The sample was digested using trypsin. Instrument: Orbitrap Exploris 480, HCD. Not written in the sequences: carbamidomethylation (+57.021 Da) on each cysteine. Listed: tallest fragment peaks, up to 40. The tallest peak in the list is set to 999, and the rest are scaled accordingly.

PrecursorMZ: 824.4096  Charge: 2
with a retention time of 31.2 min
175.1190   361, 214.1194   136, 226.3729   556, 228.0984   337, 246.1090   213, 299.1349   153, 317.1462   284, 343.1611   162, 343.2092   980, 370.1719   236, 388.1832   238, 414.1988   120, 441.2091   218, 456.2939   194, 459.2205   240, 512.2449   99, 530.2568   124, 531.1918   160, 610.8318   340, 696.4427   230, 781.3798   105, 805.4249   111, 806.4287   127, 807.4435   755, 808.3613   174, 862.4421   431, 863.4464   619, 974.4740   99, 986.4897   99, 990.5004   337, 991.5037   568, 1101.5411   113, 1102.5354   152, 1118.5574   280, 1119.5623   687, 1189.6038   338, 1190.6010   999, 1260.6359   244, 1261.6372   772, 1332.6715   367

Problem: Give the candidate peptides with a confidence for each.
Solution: SSAAAAAQQGGYEIPAR [99%]

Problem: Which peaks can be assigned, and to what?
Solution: 343.2092: y_3; 862.4421: y_8; 175.1190: y_1; 1189.6038: y_11; 228.0984: b_3-H2O; 990.5004: y_9; 317.1462: b_4; 1118.5574: y_10; 1260.6359: y_12; 459.2205: b_6; 388.1832: b_5; 370.1719: b_5-H2O; 441.2091: b_6-H2O; 246.1090: b_3; 456.2939: y_4; 299.1349: b_4-H2O; 1102.5354: y_10-NH3 13C; 214.1194: int(AAA); 530.2568: b_7; 1101.5411: y_10-NH3; 805.4249: y_7; 512.2449: b_7-H2O

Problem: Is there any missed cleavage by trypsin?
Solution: None present.

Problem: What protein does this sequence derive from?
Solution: Kinesin light chain 1 (KLC1, Q07866), residues 196 to 212.

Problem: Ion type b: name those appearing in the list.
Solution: b3, b4, b5, b6 and b7.